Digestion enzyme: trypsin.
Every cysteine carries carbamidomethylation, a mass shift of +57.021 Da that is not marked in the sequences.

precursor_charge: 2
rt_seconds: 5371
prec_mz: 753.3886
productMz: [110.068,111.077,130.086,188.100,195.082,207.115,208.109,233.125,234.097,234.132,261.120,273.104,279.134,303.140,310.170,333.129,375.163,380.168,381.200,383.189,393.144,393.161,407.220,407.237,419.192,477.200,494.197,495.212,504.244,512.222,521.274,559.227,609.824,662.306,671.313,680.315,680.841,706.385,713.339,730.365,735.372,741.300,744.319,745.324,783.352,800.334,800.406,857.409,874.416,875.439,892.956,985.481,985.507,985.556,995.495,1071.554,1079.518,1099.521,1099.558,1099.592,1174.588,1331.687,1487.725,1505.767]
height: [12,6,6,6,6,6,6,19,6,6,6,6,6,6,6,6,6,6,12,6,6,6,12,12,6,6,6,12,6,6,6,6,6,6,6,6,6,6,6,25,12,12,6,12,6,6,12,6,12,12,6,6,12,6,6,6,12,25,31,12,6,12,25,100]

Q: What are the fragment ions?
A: y2 +YK = 310.170, y3 +P = 407.237, y4 +N = 521.274, y6 +GK = 706.385, b7 = 800.406, b8 +G = 857.409, b9 +K = 985.507, b10 +N = 1099.558, b12²⁺ +PY = 680.315, y1-NH3 = 130.086, y4-NH3 = 504.244, b7-NH3 = 783.352, b12-H2O²⁺ = 671.313, a10 = 1071.554, p = 1505.767

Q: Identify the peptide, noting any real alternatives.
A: ANSLREEGKNPYK
Posterior probability: 0.99

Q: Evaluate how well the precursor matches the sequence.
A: Computed m/z 753.3890, giving -0.5 ppm error.

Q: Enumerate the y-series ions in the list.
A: y2, y3, y4 and y6.

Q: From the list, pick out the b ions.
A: b7, b8, b9, b10 and b12.